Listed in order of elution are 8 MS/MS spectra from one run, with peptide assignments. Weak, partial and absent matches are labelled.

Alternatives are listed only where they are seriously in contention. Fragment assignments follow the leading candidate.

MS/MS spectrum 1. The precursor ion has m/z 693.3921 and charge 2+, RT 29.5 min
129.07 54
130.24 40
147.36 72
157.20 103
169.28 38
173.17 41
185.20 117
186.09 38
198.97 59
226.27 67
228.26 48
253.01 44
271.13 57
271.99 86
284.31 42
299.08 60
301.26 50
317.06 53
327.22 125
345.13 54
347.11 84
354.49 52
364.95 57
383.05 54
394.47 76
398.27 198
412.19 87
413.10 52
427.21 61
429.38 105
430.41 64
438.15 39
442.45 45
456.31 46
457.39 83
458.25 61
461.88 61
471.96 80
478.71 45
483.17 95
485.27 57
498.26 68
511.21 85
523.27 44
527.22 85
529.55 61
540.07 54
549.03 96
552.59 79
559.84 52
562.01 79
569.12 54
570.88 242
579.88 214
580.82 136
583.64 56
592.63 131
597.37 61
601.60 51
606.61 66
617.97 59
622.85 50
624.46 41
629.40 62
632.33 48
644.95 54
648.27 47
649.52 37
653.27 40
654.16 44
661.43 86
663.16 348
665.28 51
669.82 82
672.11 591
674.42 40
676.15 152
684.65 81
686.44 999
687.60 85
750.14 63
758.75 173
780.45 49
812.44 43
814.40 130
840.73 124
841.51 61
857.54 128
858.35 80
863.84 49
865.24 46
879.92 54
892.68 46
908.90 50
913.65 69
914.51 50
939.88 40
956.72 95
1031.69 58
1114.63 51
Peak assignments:
- 686.44: y6
- 857.54: y7
- 429.38: y7²⁺
- 956.72: y8
- 1114.63: y10
- 185.20: b2
- 457.39: y4-H2O
- 549.03: y10-H2O²⁺
- 412.19: b5-H2O
- 780.45: b8-NH3
- 157.20: a2
- 301.26: a4
- 684.65: p-H2O²⁺
- 687.60: y6 M+1
- 858.35: y7 M+1
Proposed sequence: IASGTVK(+43.01)PNQSIK (prob. 0.90)
Calculated monoisotopic mass: 1384.7674 Da
Mass error: +1.6 ppm
From protein: Large ribosomal subunit assembly factor BipA (typA, A0A1S1P7R4)
Order taken from the database: I1-A2, G4-T5, P8-K13

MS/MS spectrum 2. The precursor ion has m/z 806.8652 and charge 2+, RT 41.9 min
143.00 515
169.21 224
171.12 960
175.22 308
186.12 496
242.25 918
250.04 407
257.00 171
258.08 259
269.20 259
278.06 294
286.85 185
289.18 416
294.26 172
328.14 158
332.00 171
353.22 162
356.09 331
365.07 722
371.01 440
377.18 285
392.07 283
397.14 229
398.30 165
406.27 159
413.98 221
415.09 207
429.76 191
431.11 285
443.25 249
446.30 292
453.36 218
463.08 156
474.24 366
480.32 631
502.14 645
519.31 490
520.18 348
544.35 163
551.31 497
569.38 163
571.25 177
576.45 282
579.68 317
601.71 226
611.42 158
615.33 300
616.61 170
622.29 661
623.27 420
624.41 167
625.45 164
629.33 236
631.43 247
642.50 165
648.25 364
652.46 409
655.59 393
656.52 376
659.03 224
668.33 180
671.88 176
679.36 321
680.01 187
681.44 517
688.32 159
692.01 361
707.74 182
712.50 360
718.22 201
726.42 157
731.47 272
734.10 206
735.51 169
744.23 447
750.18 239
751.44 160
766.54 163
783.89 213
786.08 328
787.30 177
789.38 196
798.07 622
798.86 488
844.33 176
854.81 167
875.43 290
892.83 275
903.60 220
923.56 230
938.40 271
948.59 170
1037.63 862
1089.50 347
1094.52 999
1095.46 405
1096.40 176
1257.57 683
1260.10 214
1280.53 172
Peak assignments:
- 294.26: y2
- 480.32: y4
- 551.31: y5
- 622.29: y6
- 751.44: y7
- 1037.63: y10
- 1094.52: y11
- 1257.57: y12
- 629.33: y12²⁺
- 171.12: b2
- 242.25: b3
- 356.09: b4
- 519.31: b5
- 576.45: b6
- 615.33: b7-H2O
- 844.33: b9-H2O
- 143.00: a2
- 328.14: a4
- 798.07: p-H2O²⁺
- 1095.46: y11 M+1
Proposed sequence: VAANYGGNDEAAN(+0.98)AFK (prob. 0.98)
Calculated monoisotopic mass: 1611.7165 Da
Mass error: -0.4 ppm
Order taken from the database: V1-A2, G7-D9, N13-A14, F15-K16

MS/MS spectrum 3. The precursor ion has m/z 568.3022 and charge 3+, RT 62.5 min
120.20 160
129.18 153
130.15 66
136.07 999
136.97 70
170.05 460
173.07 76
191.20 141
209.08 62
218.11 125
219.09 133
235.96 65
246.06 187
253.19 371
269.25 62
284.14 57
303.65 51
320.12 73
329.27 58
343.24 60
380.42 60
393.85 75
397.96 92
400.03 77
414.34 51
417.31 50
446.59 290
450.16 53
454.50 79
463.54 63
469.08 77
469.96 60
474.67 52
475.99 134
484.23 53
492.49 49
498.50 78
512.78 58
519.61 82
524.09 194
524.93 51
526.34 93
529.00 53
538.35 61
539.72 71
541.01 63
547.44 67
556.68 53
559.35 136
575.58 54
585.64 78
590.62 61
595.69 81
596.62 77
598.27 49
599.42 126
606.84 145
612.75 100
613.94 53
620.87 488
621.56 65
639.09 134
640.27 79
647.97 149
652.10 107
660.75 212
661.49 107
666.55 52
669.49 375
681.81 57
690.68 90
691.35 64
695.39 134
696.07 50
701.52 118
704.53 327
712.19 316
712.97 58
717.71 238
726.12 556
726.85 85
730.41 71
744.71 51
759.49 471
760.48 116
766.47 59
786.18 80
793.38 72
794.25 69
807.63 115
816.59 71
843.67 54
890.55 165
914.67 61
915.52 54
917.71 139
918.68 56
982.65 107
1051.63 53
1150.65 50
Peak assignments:
- 253.19: y2
- 766.47: y6
- 982.65: y8
- 173.07: b1
- 547.44: b9²⁺
- 620.87: b10²⁺
- 669.49: b11²⁺
- 726.12: b12²⁺
- 807.63: b13²⁺
- 284.14: b2-NH3
- 120.20: Imm-F
- 136.07: Imm-Y
Proposed sequence: (+43.01)-EKVHALTDRFPIYA (prob. 0.75); or EK(+43.01)VHALTDRFPIYA (prob. 0.10); or other (prob. 0.15)
The peaks do not settle the modification site.

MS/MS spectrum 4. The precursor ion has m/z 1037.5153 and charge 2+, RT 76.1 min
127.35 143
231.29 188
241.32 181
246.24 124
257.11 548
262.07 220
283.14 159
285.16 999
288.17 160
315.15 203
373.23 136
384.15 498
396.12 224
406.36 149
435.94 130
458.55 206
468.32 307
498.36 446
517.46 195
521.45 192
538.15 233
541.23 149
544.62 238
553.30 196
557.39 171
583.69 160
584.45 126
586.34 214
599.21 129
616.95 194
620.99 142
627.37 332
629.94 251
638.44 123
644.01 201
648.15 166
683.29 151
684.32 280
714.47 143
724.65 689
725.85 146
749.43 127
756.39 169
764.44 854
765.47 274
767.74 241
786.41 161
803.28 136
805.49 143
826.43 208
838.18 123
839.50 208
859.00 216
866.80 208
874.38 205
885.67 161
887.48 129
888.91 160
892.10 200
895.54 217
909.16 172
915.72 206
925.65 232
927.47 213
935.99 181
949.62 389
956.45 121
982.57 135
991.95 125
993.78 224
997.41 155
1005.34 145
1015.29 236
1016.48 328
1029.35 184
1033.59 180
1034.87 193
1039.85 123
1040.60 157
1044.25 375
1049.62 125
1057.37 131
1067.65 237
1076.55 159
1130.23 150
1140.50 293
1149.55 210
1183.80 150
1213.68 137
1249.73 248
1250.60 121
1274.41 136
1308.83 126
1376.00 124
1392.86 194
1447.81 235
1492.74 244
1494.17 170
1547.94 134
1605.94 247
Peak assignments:
- 246.24: y2
- 764.44: y6
- 927.47: y7
- 1040.60: y8
- 1447.81: y12
- 724.65: y12²⁺
- 895.54: y15²⁺
- 285.16: b2
- 384.15: b3
- 498.36: b4
- 627.37: b5
- 1016.48: b9-H2O
- 257.11: a2
- 765.47: y6 M+1
Proposed sequence: (+57.02)-NLVNEPPNVLYPEEYAR (prob. 0.75); or other (prob. 0.25)

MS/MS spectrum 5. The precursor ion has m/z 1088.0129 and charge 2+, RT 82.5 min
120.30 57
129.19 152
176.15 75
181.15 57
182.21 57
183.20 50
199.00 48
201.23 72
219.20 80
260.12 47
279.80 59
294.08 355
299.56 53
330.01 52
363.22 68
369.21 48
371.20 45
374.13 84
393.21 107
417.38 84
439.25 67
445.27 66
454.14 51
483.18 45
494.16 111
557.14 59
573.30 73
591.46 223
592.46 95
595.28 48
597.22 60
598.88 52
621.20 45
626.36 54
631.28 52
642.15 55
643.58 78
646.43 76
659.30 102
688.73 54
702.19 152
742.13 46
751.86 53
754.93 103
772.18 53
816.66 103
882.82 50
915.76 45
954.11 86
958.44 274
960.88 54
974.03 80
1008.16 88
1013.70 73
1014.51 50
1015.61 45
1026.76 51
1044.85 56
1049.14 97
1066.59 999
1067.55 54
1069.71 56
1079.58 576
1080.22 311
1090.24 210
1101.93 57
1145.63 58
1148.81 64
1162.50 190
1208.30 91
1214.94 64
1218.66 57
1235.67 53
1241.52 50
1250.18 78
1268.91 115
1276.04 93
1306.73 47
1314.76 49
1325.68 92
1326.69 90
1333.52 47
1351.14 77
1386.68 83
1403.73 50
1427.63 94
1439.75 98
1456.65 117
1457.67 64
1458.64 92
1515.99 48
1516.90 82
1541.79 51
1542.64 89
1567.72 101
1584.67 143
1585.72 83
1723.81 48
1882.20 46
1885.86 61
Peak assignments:
- 294.08: y2
- 393.21: y3
- 494.16: y4
- 591.46: y5
- 1403.73: y12
- 1516.90: y13
- 816.66: y14²⁺
- 659.30: b6
- 958.44: b9
- 1162.50: b11
- 1325.68: b12
- 1456.65: b13
- 1584.67: b14
- 129.19: y1-H2O
- 573.30: y5-H2O
- 1314.76: y11-H2O
- 1386.68: y12-NH3
- 642.15: b6-NH3
- 1567.72: b14-NH3
- 631.28: a6
- 592.46: y5 M+1
- 1326.69: b12 M+1
- 1457.67: b13 M+1
- 1585.72: b14 M+1
Proposed sequence: (+43.01)-GTREGDLADGFYMQPTVFK (prob. 0.45); or other (prob. 0.55)

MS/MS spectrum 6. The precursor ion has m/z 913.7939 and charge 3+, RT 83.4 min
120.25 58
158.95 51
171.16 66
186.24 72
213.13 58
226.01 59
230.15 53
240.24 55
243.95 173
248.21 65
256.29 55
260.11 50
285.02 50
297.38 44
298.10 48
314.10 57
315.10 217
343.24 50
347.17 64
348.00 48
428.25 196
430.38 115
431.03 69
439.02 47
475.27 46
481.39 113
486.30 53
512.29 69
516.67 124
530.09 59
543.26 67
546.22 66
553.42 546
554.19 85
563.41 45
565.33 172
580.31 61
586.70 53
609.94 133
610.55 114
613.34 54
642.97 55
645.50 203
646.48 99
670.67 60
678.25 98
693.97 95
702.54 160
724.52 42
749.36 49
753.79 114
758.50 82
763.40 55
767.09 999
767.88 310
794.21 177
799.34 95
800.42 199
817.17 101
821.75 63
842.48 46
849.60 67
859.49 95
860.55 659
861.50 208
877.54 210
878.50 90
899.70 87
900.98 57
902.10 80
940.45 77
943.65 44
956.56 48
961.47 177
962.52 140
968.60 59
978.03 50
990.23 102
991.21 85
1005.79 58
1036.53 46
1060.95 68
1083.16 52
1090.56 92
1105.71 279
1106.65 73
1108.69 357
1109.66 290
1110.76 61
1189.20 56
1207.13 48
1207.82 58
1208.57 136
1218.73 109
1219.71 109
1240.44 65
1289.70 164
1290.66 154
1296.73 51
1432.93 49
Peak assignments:
- 248.21: y2
- 347.17: y3
- 763.40: y7
- 860.55: y8
- 961.47: y9
- 481.39: y9²⁺
- 1108.69: y10
- 1207.82: y11
- 243.95: b1
- 315.10: b2
- 428.25: b3
- 565.33: b4
- 749.36: b6
- 877.54: b7
- 1105.71: b9
- 553.42: b9²⁺
- 1218.73: b10
- 609.94: b10²⁺
- 1289.70: b11
- 645.50: b11²⁺
- 702.54: b12²⁺
- 767.09: b13²⁺
- 940.45: b16²⁺
- 230.15: y2-H2O
- 842.48: y8-H2O
- 1090.56: y10-H2O
- 859.49: b7-H2O
- 120.25: Imm-F
- 861.50: y8 M+1
- 878.50: b7 M+1
- 1106.65: b9 M+1
- 1109.66: y10 M+1
- 1290.66: b11 M+1
Proposed sequence: (+57.02)-WAIHPSQIDLANEVFTPSEAEVTK (prob. 0.90)
Calculated monoisotopic mass: 2738.3552 Da
Mass error: +1.7 ppm
From protein: CoA ester lyase (mclA, P71503)
Order taken from the database: P5-S6, I8-D9, S18-E21, T23-K24

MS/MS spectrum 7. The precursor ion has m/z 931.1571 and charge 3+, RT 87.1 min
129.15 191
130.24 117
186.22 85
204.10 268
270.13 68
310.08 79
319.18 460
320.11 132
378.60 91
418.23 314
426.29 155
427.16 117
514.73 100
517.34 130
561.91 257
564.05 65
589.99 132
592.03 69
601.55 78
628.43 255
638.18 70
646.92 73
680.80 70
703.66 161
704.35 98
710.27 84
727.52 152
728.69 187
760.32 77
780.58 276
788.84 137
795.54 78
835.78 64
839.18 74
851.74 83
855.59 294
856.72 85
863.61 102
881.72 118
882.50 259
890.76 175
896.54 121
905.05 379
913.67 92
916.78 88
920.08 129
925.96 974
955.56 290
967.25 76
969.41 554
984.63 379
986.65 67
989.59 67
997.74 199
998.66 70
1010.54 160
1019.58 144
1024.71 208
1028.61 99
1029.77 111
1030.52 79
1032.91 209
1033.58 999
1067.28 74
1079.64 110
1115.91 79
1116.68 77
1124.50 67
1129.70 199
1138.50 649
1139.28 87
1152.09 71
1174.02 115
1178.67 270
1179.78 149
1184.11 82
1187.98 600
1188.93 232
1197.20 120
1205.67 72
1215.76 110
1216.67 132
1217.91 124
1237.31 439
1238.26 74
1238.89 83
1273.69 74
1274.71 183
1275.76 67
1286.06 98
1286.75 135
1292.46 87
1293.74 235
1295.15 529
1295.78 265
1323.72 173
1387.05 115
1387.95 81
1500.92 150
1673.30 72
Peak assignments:
- 204.10: y2
- 319.18: y3
- 418.23: y4
- 517.34: y5
- 727.52: y7
- 855.59: y9
- 984.63: y10
- 1178.67: y12
- 589.99: y12²⁺
- 646.92: y13²⁺
- 703.66: y14²⁺
- 760.32: y15²⁺
- 788.84: y16²⁺
- 839.18: y17²⁺
- 1184.11: y23²⁺
- 270.13: b2
- 426.29: b3
- 1028.61: b8
- 514.73: b8²⁺
- 1216.67: b10
- 1273.69: b11
- 969.41: b17²⁺
- 1032.91: b19²⁺
- 1138.50: b21²⁺
- 1187.98: b22²⁺
- 1237.31: b23²⁺
- 1295.15: b24²⁺
- 186.22: y2-H2O
- 1010.54: b8-H2O
- 129.15: a1 or y1-H2O
- 780.58: b6 or y8-H2O
- 863.61: b24³⁺ or b7-H2O
- 882.50: y18²⁺ or b25³⁺
- 997.74: b18²⁺ or y20-H2O²⁺
- 856.72: y9 M+1
- 1179.78: y12 M+1
Proposed sequence: (+27.99)-QLRPAWTFSTGLLNGHEGAPLVVDGK (prob. 0.85); or other (prob. 0.15)
Calculated monoisotopic mass: 2790.4453 Da
Mass error: +1.5 ppm
Order taken from the database: Q1-L2, P4-F8, G15-H16, G18-A19, P20-L21, G25-K26

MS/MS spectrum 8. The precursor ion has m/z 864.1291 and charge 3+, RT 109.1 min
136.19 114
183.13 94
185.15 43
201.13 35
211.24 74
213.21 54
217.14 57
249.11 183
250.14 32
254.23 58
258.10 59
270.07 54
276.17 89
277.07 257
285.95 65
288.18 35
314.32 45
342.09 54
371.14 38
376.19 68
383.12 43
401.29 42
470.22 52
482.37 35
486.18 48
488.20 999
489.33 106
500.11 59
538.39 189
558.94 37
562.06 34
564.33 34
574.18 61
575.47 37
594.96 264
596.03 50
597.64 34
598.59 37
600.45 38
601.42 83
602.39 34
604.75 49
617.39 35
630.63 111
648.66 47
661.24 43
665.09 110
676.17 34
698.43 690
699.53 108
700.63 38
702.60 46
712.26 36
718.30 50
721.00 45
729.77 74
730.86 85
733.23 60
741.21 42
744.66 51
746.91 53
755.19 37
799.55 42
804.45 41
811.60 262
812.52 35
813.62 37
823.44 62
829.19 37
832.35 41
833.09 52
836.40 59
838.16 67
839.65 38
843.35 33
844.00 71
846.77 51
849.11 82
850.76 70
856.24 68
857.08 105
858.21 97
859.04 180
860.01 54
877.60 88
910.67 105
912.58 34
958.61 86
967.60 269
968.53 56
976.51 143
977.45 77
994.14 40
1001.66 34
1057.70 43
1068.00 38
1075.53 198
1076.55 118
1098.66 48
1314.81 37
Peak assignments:
- 276.17: y2
- 488.20: y4
- 601.42: y5
- 698.43: y6
- 811.60: y7
- 910.67: y8
- 967.60: y9
- 857.08: y16²⁺
- 277.07: b2
- 376.19: b3
- 877.60: b8
- 976.51: b9
- 1075.53: b10
- 538.39: b10²⁺
- 594.96: b11²⁺
- 630.63: b12²⁺
- 470.22: y4-H2O
- 958.61: b9-H2O
- 665.09: b13-H2O²⁺
- 249.11: a2
- 136.19: Imm-Y
- 489.33: y4 M+1
- 602.39: y5 M+1
- 699.53: y6 M+1
- 812.52: y7 M+1
- 968.53: y9 M+1
- 977.45: b9 M+1
- 1076.55: b10 M+1
Proposed sequence: YIVTDDGLVVLASEM(+15.99)GVLPIPDEK isolated at M+1 (prob. 0.90)
Calculated monoisotopic mass: 2588.3295 Da
Order taken from the database: Y1-I2, T4-L8, S13-M15, P21-D22, E23-K24

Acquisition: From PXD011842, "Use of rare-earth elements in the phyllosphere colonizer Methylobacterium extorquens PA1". organism=Methylorubrum extorquens PA1. Recorded for this sample: strain: PA1; material: bacterial cells. Protease for the digest: trypsin. Instrument: Orbitrap Fusion (fragmentation by HCD). Expect fragment mass errors of up to 0.5 m/z.